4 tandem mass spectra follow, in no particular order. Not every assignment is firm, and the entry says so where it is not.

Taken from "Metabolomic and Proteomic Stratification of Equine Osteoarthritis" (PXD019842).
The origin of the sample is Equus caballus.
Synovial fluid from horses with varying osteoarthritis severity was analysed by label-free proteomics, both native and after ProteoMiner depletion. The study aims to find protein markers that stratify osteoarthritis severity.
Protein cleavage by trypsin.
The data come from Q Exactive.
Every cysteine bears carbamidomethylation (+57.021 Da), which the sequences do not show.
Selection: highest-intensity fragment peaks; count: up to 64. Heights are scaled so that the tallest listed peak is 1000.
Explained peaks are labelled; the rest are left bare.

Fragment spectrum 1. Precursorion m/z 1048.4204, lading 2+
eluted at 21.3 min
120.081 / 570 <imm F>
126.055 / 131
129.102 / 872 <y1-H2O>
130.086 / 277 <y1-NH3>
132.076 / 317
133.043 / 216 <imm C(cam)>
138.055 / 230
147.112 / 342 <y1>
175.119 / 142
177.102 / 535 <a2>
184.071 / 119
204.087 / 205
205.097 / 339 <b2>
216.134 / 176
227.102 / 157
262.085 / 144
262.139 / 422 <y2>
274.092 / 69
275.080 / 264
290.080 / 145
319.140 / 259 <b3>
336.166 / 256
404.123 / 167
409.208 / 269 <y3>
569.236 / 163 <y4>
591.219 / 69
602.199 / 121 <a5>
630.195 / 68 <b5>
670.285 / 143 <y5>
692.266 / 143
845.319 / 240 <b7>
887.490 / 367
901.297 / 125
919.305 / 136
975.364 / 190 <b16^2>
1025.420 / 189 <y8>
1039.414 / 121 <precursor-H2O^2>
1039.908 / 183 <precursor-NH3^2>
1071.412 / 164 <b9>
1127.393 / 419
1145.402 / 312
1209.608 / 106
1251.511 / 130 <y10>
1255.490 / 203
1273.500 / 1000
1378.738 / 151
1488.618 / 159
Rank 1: GFNCESKPEPEETCFDK with a sodium ion in place of a proton (+21.982 Da); the site is not settled (good, 90%)

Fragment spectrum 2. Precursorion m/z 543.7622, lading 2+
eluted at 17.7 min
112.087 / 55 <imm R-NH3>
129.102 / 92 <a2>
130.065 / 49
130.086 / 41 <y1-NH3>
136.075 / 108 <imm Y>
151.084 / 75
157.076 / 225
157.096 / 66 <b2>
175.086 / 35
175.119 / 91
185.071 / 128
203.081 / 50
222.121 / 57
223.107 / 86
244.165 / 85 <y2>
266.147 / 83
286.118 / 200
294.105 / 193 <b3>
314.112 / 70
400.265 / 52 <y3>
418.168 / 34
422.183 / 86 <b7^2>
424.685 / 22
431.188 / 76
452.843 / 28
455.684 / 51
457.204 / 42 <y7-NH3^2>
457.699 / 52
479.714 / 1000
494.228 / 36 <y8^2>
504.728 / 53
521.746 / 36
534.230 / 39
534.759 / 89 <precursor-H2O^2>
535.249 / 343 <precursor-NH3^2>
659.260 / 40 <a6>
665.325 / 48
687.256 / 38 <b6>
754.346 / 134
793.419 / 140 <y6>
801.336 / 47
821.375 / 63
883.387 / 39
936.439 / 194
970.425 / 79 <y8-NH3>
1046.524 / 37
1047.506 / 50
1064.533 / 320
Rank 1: VGDTYERPK, carrying a sodium ion in place of a proton (+21.982 Da) at an undetermined site (good, 90%)

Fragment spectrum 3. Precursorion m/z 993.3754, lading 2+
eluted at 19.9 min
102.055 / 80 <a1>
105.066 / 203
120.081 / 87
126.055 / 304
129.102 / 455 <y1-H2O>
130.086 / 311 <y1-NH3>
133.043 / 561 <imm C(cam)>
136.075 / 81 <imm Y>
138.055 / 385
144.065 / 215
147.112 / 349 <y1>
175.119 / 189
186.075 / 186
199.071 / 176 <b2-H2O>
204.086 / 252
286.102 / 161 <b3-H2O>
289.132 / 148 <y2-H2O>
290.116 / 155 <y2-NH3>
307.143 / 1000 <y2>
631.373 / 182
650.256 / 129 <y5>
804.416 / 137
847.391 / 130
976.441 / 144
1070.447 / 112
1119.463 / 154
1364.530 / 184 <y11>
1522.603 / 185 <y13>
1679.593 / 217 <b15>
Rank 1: ESSCGTGYELTENNDCK plus a sodium ion in place of a proton (+21.982 Da), site not determined (tentative, 40%)

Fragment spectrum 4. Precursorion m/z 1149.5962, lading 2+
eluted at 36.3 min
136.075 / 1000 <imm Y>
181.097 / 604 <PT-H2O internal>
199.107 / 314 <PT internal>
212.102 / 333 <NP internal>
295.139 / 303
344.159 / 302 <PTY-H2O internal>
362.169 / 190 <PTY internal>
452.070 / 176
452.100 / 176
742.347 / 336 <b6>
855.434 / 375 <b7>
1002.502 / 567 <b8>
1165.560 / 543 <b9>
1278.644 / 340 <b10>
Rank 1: LEAYQHLFYLLQTNPTYLA (good, 90%)
Modified residues: none | Cleavages seen: 5 of 18